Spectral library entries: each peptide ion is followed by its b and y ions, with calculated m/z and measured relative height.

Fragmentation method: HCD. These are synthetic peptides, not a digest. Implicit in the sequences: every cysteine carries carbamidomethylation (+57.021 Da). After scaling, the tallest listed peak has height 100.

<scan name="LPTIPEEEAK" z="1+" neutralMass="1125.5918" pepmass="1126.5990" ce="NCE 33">
<mass>147.113 211.144 218.150 312.192 347.193 425.276 476.235 605.278 651.371 702.330 780.414 815.415 909.456 916.462 980.494 1013.515</mass>
<intensity>2 7 5 30 5 7 12 4 1 100 1 7 1 2 1 6</intensity>
<ann>"y(1)" "b(2)" "y(2)" "b(3)" "y(3)" "b(4)" "y(4)" "y(5)" "b(6)" "y(6)" "b(7)" "y(7)" "b(8)" "y(8)" "b(9)" "y(9)"</ann>
</scan>

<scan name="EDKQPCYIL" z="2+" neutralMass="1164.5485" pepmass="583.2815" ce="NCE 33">
<mass>132.102 245.077 245.186 373.172 379.661 461.192 501.230 665.333 758.314 921.377 1034.461</mass>
<intensity>91 13 96 18 15 10 87 27 85 100 12</intensity>
<ann>"y(1)" "b(2)" "y(2)" "b(3)" "b(6)^2+" "b(7)^2+" "b(4)" "y(5)" "b(6)" "b(7)" "b(8)"</ann>
</scan>

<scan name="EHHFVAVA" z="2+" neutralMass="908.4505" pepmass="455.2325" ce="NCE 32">
<mass>189.123 260.160 267.109 276.122 325.656 361.174 404.168 410.709 551.236 650.305 721.342 820.410</mass>
<intensity>37 2 17 6 32 37 77 3 71 65 100 3</intensity>
<ann>"y(2)" "y(3)" "b(2)" "b(4)^2+" "b(5)^2+" "b(6)^2+" "b(3)" "b(7)^2+" "b(4)" "b(5)" "b(6)" "b(7)"</ann>
</scan>

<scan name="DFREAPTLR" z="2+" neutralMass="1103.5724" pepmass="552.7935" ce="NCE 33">
<mass>175.119 263.103 419.204 421.746 486.303 495.280 548.246 557.341 619.283 686.383 817.384 930.468</mass>
<intensity>11 1 2 2 5 100 1 5 2 6 3 2</intensity>
<ann>"y(1)" "b(2)" "b(3)" "y(7)^2+" "y(4)" "y(8)^2+" "b(4)" "y(5)" "b(5)" "y(6)" "b(7)" "b(8)"</ann>
</scan>

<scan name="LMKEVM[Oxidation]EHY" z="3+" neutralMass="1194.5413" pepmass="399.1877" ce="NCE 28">
<mass>182.081 245.132 319.140 448.183 476.216 507.741 541.736 595.218 694.286 823.329 951.424</mass>
<intensity>27 2 17 8 61 2 100 13 15 47 9</intensity>
<ann>"y(1)" "b(2)" "y(2)" "y(3)" "y(7)^2+" "b(8)^2+" "y(8)^2+" "y(4)" "y(5)" "y(6)" "y(7)"</ann>
</scan>

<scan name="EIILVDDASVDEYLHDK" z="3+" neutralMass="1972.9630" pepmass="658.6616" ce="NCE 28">
<mass>147.113 243.134 262.140 356.218 399.199 469.302 512.283 553.262 588.780 646.294 675.346 703.807 753.341 804.389 809.883 866.425 919.416 1018.484 1105.516 1176.553 1291.580 1406.607 1505.675</mass>
<intensity>4 49 12 20 19 6 8 10 10 12 13 65 100 11 74 31 43 25 36 10 9 21 3</intensity>
<ann>"y(1)" "b(2)" "y(2)" "b(3)" "y(3)" "b(4)" "y(4)" "y(9)^2+" "y(10)^2+" "y(11)^2+" "y(5)" "y(12)^2+" "y(13)^2+" "y(6)" "y(14)^2+" "y(15)^2+" "y(7)" "y(8)" "y(9)" "y(10)" "y(11)" "y(12)" "y(13)"</ann>
</scan>

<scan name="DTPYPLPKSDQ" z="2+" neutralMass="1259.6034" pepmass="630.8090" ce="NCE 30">
<mass>147.076 217.082 314.135 392.714 474.245 477.198 522.772 574.283 687.367 784.420 947.483 1044.536 1114.542</mass>
<intensity>5 5 6 18 6 4 17 56 5 100 7 7 1</intensity>
<ann>"y(1)" "b(2)" "b(3)" "y(7)^2+" "y(8)^2+" "b(4)" "y(9)^2+" "y(5)" "y(6)" "y(7)" "y(8)" "y(9)" "b(10)"</ann>
</scan>

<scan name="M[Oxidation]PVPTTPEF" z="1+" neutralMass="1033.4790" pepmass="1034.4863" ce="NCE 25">
<mass>245.095 344.164 392.182 493.229 542.264 643.312 691.330 790.398 869.407 887.451</mass>
<intensity>11 35 26 7 6 34 100 9 5 2</intensity>
<ann>"b(2)" "b(3)" "y(3)" "y(4)" "b(5)" "b(6)" "y(6)" "y(7)" "b(8)" "y(8)"</ann>
</scan>

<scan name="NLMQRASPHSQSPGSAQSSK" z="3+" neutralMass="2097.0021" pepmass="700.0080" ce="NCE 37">
<mass>147.113 228.134 234.145 321.177 381.193 401.205 449.235 518.261 561.777 625.807 664.326 669.323 746.360 761.379 789.876 801.404 848.411 935.945 1035.515 1063.501</mass>
<intensity>24 29 29 29 15 17 12 22 29 12 14 19 15 100 12 88 39 14 22 36</intensity>
<ann>"y(1)" "b(2)" "y(2)" "y(3)" "y(8)^2+" "b(7)^2+" "y(4)" "b(9)^2+" "b(10)^2+" "b(11)^2+" "y(7)" "b(12)^2+" "b(14)^2+" "y(8)" "b(15)^2+" "b(7)" "y(9)" "y(18)^2+" "b(9)" "y(11)"</ann>
</scan>

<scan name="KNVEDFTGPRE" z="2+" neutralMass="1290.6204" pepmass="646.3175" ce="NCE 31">
<mass>243.145 342.214 401.214 458.236 471.256 559.283 572.791 586.283 706.352 821.379 950.421 1049.490 1163.533</mass>
<intensity>18 18 6 24 6 18 12 18 47 47 71 71 100</intensity>
<ann>"b(2)" "b(3)" "y(3)" "y(4)" "b(4)" "y(5)" "b(10)^2+" "b(5)" "y(6)" "y(7)" "y(8)" "y(9)" "y(10)"</ann>
</scan>

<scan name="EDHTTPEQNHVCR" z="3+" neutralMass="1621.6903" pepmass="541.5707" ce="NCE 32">
<mass>175.119 286.142 335.150 343.164 382.136 407.193 434.218 471.714 483.183 520.241 570.764 571.277 584.231 621.288 685.320 689.818 810.326 813.378 938.385 942.421 1039.474 1052.428</mass>
<intensity>10 14 19 5 19 4 31 3 5 100 35 38 5 24 20 4 4 11 3 4 15 3</intensity>
<ann>"y(1)" "y(4)^2+" "y(2)" "y(5)^2+" "b(3)" "y(6)^2+" "y(3)" "y(7)^2+" "b(4)" "y(8)^2+" "y(9)^2+" "y(4)" "b(5)" "y(10)^2+" "y(5)" "y(11)^2+" "b(7)" "y(6)" "b(8)" "y(7)" "y(8)" "b(9)"</ann>
</scan>

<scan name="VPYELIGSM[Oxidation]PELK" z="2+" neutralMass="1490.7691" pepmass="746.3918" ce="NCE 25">
<mass>147.113 197.128 260.197 360.192 486.292 489.234 602.318 633.328 648.331 696.858 715.403 720.360 772.424 777.381 859.456 890.465 1003.549 1006.491 1132.592 1232.587 1295.655 1345.671 1392.708</mass>
<intensity>7 20 11 10 24 26 34 7 6 99 29 16 6 100 2 58 34 10 25 5 30 4 3</intensity>
<ann>"y(1)" "b(2)" "y(2)" "b(3)" "y(4)" "b(4)" "b(5)" "y(5)" "y(11)^2+" "y(12)^2+" "b(6)" "y(6)" "b(7)" "y(7)" "b(8)" "y(8)" "y(9)" "b(9)" "y(10)" "b(11)" "y(11)" "b(12)" "y(12)"</ann>
</scan>

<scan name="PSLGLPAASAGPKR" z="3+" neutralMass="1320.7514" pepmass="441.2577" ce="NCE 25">
<mass>175.119 185.092 229.148 264.666 298.176 308.182 343.701 355.198 379.219 400.267 427.746 457.288 468.282 484.288 512.799 528.325 569.341 612.857 615.357 636.372 686.394 707.409 757.432 854.484 1024.590</mass>
<intensity>4 19 2 3 3 10 6 5 1 4 100 14 14 9 31 10 32 37 18 8 13 3 6 31 2</intensity>
<ann>"y(1)" "b(2)" "y(4)^2+" "y(5)^2+" "b(3)" "y(6)^2+" "y(7)^2+" "b(4)" "y(8)^2+" "y(3)" "y(9)^2+" "y(4)" "b(5)" "y(10)^2+" "y(11)^2+" "y(5)" "y(12)^2+" "y(13)^2+" "y(6)" "b(7)" "y(7)" "b(8)" "y(8)" "y(9)" "y(11)"</ann>
</scan>

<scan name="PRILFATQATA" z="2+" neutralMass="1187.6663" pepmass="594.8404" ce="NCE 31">
<mass>191.103 254.161 262.140 314.202 349.721 367.245 390.198 400.245 464.274 480.329 499.793 546.314 550.317 627.398 698.435 799.482 927.541 998.578 1091.621</mass>
<intensity>100 12 14 5 15 6 6 25 67 32 45 31 22 42 75 55 79 84 12</intensity>
<ann>"y(2)" "b(2)" "y(3)" "b(5)^2+" "b(6)^2+" "b(3)" "y(4)" "b(7)^2+" "b(8)^2+" "b(4)" "b(9)^2+" "y(10)^2+" "b(10)^2+" "b(5)" "b(6)" "b(7)" "b(8)" "b(9)" "y(10)"</ann>
</scan>